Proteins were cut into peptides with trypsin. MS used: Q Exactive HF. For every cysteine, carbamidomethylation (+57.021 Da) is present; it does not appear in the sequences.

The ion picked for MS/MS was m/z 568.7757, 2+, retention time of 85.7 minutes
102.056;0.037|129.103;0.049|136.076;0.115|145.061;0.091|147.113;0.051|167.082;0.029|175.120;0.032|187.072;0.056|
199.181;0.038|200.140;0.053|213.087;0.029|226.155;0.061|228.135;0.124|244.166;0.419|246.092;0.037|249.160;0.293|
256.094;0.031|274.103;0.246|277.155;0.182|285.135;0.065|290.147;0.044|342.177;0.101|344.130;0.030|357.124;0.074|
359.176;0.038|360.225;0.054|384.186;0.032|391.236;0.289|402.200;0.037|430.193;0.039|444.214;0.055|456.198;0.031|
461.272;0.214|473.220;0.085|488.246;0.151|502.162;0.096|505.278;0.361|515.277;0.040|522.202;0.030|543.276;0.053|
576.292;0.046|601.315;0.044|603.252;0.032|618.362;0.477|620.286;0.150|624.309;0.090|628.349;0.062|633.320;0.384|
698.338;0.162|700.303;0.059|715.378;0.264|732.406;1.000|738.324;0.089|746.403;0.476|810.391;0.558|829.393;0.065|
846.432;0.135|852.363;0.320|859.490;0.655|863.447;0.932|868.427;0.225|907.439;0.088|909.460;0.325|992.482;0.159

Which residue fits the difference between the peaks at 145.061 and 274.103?
With a residue mass of 129.043, glutamate (E) matches the gap of 129.042.

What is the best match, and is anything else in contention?
SGEMNLNFPK (firm, 99%)

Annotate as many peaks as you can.
102.056 [E immonium] | 129.103 [y1-H2O] | 145.061 [b2] | 147.113 [y1] | 187.072 [int GE] | 200.140 [int NL-CO] | 226.155 [y2-H2O] | 228.135 [int NL] | 244.166 [y2] | 246.092 [int MN] | 256.094 [b3-H2O] | 274.103 [b3] | 342.177 [int NLN] | 359.176 [int MNL] | 391.236 [y3] | 473.220 [int MNLN] | 502.162 [b5-NH3] | 505.278 [y4] | 618.362 [y5] | 715.378 [y6-NH3] | 732.406 [y6] | 863.447 [y7] | 992.482 [y8]

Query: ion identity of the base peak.
m/z: 732.406 | Ion: y6 | Description: the last 6 residues (NLNFPK), charge 1+

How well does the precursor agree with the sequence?
That is an error of +3.2 ppm, since the calculated m/z is 568.7739.

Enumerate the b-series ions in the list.
b2 and b3.